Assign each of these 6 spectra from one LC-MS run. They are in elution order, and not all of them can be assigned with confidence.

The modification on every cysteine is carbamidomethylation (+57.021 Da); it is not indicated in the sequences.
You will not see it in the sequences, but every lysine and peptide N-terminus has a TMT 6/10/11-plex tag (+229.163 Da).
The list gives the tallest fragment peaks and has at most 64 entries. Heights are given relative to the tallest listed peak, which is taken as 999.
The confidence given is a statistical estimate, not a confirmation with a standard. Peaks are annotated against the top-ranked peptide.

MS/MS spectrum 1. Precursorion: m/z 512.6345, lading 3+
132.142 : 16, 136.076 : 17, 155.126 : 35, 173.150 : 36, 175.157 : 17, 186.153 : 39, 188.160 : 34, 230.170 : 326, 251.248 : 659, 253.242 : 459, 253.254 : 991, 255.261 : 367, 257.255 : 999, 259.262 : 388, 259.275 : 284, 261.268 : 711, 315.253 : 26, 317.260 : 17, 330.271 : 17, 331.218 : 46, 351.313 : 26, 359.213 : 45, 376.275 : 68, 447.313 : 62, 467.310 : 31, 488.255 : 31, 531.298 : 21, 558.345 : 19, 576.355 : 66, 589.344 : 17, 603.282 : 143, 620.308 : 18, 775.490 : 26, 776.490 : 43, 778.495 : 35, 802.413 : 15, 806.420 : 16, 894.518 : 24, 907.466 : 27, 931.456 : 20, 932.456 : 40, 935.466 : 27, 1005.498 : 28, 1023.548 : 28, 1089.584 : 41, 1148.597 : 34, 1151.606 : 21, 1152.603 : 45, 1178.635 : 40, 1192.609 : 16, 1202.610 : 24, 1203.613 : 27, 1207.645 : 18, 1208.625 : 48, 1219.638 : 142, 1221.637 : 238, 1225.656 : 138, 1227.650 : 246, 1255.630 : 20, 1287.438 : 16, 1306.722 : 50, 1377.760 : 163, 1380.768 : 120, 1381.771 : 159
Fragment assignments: 230.170 whole tag, 603.282 b3, 376.275 y1, 576.355 y3, 447.313 y2, 331.218 a1, 359.213 b1, 1089.584 b5, 467.310 y4 2+, 488.255 b2, 558.345 y3-H2O, 589.344 y6 2+
Top hit: EEDKEAK
Match probability: 90%
Formula: C58[13C]12H117N12[15N]3O22 | Neutral mass: 1534.882 Da | Order not shown by the fragments: none

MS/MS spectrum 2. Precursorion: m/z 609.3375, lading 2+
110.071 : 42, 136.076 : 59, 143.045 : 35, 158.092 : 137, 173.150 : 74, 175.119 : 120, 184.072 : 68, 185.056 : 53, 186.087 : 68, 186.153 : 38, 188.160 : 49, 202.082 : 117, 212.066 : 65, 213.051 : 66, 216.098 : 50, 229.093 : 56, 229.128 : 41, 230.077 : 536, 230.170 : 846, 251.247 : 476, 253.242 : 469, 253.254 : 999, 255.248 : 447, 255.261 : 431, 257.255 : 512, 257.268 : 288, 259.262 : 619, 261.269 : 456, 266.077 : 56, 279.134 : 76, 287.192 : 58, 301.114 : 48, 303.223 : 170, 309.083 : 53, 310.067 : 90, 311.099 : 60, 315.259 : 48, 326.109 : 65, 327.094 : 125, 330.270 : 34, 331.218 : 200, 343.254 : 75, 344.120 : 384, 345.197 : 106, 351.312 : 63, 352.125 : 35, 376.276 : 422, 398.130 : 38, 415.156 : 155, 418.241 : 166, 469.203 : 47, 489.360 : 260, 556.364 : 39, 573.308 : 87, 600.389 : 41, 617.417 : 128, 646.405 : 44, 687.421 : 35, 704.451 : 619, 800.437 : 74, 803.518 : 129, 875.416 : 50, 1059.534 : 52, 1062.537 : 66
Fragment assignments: 230.170 whole tag, 418.241 y4, 158.092 y1-NH3, 175.119 y1, 343.254 b1, 800.437 b5, 875.416 y8, 315.259 a1, 229.128 y2-NH3, 556.364 b3
Top hit: LVNEDTAAR
Match probability: 45%
Neutral mass: 1216.660 Da

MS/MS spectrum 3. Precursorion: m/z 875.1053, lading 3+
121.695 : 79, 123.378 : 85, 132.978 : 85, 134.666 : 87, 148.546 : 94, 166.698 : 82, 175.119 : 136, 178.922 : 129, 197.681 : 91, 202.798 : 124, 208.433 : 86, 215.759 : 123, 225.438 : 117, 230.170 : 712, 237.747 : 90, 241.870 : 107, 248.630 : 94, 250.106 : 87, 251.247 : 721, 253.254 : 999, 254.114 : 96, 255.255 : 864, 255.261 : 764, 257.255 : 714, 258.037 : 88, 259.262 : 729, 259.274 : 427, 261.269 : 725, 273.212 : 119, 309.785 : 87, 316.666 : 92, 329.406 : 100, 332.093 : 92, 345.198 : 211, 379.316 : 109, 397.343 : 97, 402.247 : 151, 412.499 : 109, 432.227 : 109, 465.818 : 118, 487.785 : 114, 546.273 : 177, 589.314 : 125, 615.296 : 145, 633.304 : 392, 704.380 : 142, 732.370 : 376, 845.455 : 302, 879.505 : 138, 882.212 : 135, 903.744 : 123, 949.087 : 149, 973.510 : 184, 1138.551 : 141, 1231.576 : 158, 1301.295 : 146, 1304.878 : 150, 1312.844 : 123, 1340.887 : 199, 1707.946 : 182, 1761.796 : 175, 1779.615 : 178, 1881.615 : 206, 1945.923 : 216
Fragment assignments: 230.170 whole tag, 633.304 b4, 732.370 b5, 845.455 b6, 345.198 b1, 973.510 b7, 546.273 b3, 402.247 y3, 615.296 b4-H2O, 704.380 a5, 175.119 y1, 432.227 b2
Top hit: DSNSVLQMSQEDDKGEVQR
Match probability: 95%
Formula: C101[13C]8H181N29[15N]2O41S | Taxon: Mytilus galloprovincialis | Neutral mass: 2622.294 Da | Order not shown by the fragments: M8-E16, V17-Q18

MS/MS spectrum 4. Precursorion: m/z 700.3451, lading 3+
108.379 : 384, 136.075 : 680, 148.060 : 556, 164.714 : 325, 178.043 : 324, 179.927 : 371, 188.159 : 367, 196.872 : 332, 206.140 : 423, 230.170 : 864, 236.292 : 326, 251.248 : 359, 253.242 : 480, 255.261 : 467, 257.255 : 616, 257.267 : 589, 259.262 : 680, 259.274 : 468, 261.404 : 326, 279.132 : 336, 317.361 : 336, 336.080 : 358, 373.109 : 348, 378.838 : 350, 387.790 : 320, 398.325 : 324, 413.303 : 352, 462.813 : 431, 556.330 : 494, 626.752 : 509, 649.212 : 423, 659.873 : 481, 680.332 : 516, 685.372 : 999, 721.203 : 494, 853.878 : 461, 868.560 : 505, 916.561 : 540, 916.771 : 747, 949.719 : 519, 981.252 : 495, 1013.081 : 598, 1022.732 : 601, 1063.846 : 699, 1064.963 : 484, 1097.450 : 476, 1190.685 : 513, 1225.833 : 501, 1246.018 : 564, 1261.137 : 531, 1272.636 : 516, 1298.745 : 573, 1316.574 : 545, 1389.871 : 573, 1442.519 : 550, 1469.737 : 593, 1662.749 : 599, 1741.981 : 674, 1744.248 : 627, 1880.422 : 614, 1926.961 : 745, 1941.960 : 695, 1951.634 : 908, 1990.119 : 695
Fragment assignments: nothing assigned
Top hit: unidentified
Neutral mass: 2098.013 Da

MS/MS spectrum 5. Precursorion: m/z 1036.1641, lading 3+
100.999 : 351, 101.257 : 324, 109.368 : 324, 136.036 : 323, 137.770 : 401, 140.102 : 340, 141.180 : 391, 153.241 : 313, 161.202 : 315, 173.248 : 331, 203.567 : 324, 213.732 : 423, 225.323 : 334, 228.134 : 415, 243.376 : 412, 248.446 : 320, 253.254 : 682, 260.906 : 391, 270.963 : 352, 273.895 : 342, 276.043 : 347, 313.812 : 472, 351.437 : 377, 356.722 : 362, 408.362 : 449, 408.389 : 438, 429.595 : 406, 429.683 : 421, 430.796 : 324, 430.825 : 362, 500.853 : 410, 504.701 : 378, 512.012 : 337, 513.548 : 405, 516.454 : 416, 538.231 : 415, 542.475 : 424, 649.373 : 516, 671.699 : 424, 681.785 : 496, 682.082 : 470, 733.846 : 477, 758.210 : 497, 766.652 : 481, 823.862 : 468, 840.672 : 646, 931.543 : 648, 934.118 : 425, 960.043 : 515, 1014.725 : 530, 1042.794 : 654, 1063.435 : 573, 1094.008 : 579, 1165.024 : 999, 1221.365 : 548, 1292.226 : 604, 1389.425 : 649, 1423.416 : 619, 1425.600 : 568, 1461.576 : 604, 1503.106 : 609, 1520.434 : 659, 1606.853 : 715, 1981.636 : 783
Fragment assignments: nothing assigned
Top hit: not identified
Neutral mass: 3105.470 Da

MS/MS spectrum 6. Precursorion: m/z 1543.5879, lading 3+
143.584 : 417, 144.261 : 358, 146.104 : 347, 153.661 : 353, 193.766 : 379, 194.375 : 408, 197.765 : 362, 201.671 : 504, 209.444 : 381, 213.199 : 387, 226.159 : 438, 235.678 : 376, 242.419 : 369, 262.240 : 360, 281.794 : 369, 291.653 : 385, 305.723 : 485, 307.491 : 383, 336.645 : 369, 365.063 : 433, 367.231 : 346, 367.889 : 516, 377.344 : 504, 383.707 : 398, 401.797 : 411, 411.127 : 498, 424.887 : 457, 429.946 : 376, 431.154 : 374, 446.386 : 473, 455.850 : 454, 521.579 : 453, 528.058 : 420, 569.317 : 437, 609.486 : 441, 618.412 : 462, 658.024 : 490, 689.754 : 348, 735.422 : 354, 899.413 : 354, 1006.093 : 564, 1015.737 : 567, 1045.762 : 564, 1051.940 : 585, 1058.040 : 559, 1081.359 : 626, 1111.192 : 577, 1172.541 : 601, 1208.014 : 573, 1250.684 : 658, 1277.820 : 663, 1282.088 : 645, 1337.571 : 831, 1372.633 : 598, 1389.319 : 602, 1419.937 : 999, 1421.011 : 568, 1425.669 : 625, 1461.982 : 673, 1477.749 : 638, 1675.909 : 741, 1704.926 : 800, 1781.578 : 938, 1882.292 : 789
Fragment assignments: nothing assigned
Top hit: unknown
Neutral mass: 4627.742 Da

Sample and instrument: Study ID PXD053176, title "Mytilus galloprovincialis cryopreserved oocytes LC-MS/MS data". The sample was prepared from Mytilus galloprovincialis. The sample: material: oocytes; multiplexed conditions: seawater control, DMSO 1.5 M, ethylene glycol 1.5 M, each cryoprotectant with flash freezing or monitored slow freezing; fraction: 2. The protease here was trypsin. The measurements were made on LTQ Orbitrap Elite.